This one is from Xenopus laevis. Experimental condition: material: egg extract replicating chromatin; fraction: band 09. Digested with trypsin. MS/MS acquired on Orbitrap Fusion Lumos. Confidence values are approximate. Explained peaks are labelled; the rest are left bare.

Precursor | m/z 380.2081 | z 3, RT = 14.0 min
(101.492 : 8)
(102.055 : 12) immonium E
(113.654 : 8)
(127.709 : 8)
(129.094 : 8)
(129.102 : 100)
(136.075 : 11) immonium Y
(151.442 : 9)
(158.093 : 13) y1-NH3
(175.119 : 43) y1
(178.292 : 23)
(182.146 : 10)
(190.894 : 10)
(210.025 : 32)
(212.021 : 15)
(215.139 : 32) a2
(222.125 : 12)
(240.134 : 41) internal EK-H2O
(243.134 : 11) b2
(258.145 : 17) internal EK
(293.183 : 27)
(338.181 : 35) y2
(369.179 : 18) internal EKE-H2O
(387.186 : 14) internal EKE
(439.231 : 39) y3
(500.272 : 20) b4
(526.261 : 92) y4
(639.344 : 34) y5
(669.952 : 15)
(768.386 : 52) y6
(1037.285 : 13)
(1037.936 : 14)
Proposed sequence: LEKEISTYR, probability 99%
Chemical formula: C50H83N13O17
Mass error: -0.5 ppm
Bond coverage: 7 of 8
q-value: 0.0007
Measured neutral mass: 1137.602 Da